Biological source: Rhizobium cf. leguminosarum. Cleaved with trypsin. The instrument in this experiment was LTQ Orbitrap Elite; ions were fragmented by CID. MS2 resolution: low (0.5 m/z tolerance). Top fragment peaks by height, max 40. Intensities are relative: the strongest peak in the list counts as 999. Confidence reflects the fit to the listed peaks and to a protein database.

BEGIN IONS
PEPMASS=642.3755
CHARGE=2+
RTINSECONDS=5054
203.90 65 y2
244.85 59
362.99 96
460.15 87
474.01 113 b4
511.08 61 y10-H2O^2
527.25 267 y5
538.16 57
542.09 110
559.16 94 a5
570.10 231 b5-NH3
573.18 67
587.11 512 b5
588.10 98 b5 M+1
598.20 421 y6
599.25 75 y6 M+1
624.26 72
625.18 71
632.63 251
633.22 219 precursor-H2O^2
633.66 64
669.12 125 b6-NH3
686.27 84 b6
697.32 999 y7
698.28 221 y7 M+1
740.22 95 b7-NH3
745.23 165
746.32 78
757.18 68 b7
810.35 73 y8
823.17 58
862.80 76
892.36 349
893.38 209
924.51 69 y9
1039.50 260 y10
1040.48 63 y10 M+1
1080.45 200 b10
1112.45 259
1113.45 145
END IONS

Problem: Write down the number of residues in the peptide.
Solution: Residues: 12.

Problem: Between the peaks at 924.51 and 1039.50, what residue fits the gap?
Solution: Here the gap is 114.99, a match for aspartate (D) with its residue mass of 115.03.

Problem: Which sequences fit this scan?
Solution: MIDNIVAPLIGK (confidence 99%)

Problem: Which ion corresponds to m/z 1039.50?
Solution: The signal at m/z 1039.50 is annotated y10: the last 10 residues (DNIVAPLIGK), charge 1+.

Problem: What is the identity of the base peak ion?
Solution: The ion observed at m/z 697.32 is y7. It represents the last 7 residues (VAPLIGK), charge 1+.

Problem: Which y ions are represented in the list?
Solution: y2, y5, y6, y7, y8, y9 and y10.

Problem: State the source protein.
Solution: Molecular chaperone Hsp70 (A4A59_29430, A0A154IBM5, Rhizobium leguminosarum), residues 230 to 241 (shared; other genes: 17).